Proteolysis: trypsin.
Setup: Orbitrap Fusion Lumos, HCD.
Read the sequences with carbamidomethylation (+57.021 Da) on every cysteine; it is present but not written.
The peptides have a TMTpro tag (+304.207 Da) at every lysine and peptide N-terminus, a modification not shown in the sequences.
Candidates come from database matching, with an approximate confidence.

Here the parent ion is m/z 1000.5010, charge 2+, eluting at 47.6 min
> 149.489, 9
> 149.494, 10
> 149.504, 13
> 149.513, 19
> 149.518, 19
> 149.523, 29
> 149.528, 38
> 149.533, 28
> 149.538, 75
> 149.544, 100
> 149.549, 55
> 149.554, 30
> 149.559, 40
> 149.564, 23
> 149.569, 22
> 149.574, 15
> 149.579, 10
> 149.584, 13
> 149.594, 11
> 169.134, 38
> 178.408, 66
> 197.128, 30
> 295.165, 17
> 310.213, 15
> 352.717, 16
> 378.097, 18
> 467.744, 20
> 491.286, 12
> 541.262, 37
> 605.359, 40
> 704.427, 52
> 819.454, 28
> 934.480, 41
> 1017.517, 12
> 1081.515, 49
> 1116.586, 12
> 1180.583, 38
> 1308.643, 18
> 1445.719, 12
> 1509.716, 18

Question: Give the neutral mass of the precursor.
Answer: (m/z − 1.00728) × 2 = 1998.987 Da.

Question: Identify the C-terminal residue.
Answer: Tyrosine, i.e. Y.

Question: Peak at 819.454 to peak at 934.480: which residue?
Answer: The interval measures 115.026 and matches aspartate (D), residue mass 115.027.

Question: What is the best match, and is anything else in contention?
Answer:
#1 SNVVDDM[+15.9949]VQSNPVLY (99%)

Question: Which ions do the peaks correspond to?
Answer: b4 at 704.43, b7 at 1081.52, b6 at 934.48, b3 at 605.36, b8 at 1180.58, b5 at 819.45, b9 at 1308.64, int(DDM[+15.9949]) at 378.10, b11 at 1509.72, y2 at 295.17, int(PVL) at 310.21, b7-CH4SO at 1017.52, b8-CH4SO at 1116.59, y4 at 491.29, b11-CH4SO at 1445.72

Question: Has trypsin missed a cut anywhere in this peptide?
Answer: Missed cleavages: none.

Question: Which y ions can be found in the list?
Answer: y2 and y4.

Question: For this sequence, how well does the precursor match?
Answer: The error is -0.9 ppm, given a calculated m/z of 1000.5019.